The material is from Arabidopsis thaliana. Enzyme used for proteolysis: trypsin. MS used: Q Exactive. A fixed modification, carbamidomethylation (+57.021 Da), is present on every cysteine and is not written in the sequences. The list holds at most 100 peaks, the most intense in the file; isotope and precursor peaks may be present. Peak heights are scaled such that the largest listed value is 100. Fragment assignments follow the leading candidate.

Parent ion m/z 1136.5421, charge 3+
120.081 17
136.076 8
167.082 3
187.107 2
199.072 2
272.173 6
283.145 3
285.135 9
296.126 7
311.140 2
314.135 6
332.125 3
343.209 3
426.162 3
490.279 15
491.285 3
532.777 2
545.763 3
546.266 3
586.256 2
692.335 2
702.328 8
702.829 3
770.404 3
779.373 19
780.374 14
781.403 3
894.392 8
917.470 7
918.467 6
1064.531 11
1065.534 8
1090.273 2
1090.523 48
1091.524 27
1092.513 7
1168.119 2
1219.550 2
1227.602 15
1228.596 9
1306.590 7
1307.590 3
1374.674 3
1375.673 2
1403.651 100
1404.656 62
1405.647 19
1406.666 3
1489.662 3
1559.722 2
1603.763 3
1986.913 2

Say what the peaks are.
272.173 [y2 +PR], 343.209 [y3 +A], 490.279 [y4 +F], 692.335 [y6 +SD], 779.373 [y7 +S], 894.392 [y8 +D], 1090.523 [y10 +PV], 545.763 [y10^2], 1219.550 [y11 +E], 1306.590 [y12 +S], 1403.651 [y13 +P], 702.328 [y13^2], 1603.763 [y15 +SL], 285.135 [b2 +FH], 770.404 [b6], 917.470 [b7 +F], 1064.531 [b8 +F], 532.777 [b8^2], 1227.602 [b9 +Y], 1374.674 [b10 +F], 1559.722 [b12-17], 187.107 [int SV], 283.145 [int FY-28], 296.126 [int PSE-18], 311.140 [int FY], 314.135 [int PSE], 120.081 [imm(F)], 136.076 [imm(Y)], 491.285 [y4 13C], 546.266 [y10^2 13C], 702.829 [y13^2 13C], 780.374 [y7 13C], 918.467 [b7 13C], 1065.534 [b8 13C], 1091.524 [y10 13C], 1228.596 [b9 13C], 1307.590 [y12 13C], 1375.673 [b10 13C], 1404.656 [y13 13C]

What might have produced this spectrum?
FHPLFQFFYFDSVESLPSEPVDSSDFAPR
Match confidence: near certain, 99%

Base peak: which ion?
m/z 1403.651, ion y13, the last 13 residues (PSEPVDSSDFAPR), charge 1+.